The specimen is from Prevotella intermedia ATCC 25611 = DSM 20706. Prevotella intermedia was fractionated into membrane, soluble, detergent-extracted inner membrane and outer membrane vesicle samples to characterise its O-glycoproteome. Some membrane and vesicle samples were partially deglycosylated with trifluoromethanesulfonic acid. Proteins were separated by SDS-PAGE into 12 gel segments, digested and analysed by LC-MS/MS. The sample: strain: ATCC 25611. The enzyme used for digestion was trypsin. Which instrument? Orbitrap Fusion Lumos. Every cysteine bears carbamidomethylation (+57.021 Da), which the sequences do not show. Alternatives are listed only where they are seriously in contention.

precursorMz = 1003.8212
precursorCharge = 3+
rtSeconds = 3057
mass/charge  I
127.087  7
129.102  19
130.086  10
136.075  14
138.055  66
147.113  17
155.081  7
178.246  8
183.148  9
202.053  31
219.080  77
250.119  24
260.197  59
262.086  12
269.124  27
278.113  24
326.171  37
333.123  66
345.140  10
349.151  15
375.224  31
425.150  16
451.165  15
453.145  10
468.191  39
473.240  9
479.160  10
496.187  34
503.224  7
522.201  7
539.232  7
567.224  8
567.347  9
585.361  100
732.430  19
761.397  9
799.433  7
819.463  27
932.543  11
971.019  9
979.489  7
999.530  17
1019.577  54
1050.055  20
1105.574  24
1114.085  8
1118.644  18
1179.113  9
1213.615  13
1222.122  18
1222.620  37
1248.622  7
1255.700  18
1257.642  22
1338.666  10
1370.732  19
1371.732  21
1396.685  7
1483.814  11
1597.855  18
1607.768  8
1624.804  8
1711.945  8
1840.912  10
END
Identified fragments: [(147.11, "y1"), (260.20, "y2"), (375.22, "y3"), (585.36, "y5"), (732.43, "y6"), (819.46, "y7"), (932.54, "y8"), (1019.58, "y9"), (1118.64, "y10"), (1255.70, "y11"), (1370.73, "y12"), (1483.81, "y13"), (1597.86, "y14"), (799.43, "y14 2+"), (971.02, "y17 2+"), (999.53, "y18 2+"), (1050.06, "y19 2+"), (1114.09, "y20 2+"), (1222.12, "y22 2+"), (1257.64, "y23 2+"), (219.08, "b2"), (333.12, "b3"), (496.19, "b4"), (567.22, "b5"), (129.10, "y1-H2O"), (130.09, "y1-NH3"), (567.35, "y5-H2O"), (1105.57, "y20-NH3 2+"), (1213.62, "y22-NH3 2+"), (155.08, "b2-CH4SO"), (269.12, "b3-CH4SO"), (479.16, "b4-NH3"), (503.22, "b5-CH4SO"), (468.19, "a4"), (539.23, "a5"), (250.12, "int. NY-CO"), (262.09, "int. M(ox)N"), (278.11, "int. NY"), (326.17, "int. PLD"), (345.14, "int. SEQ"), (349.15, "int. NYA"), (425.15, "int. M(ox)NY"), (473.24, "int. FPLD"), (136.08, "immonium Y"), (1222.62, "y22 2+ 13C"), (1371.73, "y12 13C")]
Proposed sequence: AM(ox)NYASEQTGTEINIDHVSLSFPLDLK, 99%
Modified residues: oxidation on M2; Calculated mass: 3008.4437 Da; Precursor error: -0.6 ppm; Intensity explained: 82%; Bond coverage: 21 of 26; Order not fixed by the main ion series: A1-M2, S6-E7, T11-I13, P23-L24